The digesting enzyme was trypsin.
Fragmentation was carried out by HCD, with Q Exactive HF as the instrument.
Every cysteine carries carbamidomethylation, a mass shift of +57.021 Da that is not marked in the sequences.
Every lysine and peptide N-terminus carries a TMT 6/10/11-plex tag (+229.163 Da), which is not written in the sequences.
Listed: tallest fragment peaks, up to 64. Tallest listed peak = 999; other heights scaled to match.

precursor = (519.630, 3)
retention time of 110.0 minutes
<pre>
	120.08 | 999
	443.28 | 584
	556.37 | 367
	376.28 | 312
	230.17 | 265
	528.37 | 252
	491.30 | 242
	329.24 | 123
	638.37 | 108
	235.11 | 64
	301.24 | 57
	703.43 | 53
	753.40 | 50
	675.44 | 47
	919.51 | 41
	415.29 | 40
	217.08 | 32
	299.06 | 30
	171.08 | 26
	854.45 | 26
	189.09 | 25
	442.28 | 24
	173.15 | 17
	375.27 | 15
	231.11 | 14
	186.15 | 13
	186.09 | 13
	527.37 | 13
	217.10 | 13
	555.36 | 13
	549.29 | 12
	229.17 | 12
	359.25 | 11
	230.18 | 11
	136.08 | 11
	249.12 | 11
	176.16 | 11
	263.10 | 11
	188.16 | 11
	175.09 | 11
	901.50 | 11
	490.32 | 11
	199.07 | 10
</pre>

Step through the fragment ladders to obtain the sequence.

At charge 3+, a precursor m/z of 519.630 gives a neutral mass of 1555.868 Da.

y ladder as read from the C-terminus, with water plus a proton (19.018) as the base:
y1 376.28: +357.26 = K(+229.16)
y2 491.30: +115.02 = D
y3 638.37: +147.07 = F
y4 753.40: +115.03 = D
y5 854.45: +101.05 = T
Last y ion to MH+: 702.43 = a gap that this step does not resolve

For the b series, read from the N-terminus and start from a proton (1.007):
b1 329.24: +328.23 = V with the terminal +229.16
b2 443.28: +114.04 = N
b3 556.37: +113.09 = L/I
b4 703.43: +147.06 = F
b6 919.51: +216.08 = a gap, perhaps D + T, or E + S
Step from the last b ion to MH+ less water: 619.35 = a gap that this step does not resolve

Matched to VNLFTDFDK, 1555.865 Da calc. The ladders do not distinguish L from I.

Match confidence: confident
Fragment assignments: 376.28 is y1, 491.30 is y2, 638.37 is y3, 753.40 is y4, 854.45 is y5, 329.24 is b1, 443.28 is b2, 556.37 is b3, 703.43 is b4, 919.51 is b6, 359.25 is y1-NH3, 549.29 is y7-NH3^2, 901.50 is b6-H2O, 301.24 is a1, 415.29 is a2, 528.37 is a3, 675.44 is a4, 189.09 is int. TD-CO, 199.07 is int. TD-H2O, 217.08 is int. TD, 231.11 is int. FT-H2O, 235.11 is int. DF-CO, 249.12 is int. FT, 263.10 is int. DF, 120.08 is immonium F, 230.17 is cleaved tag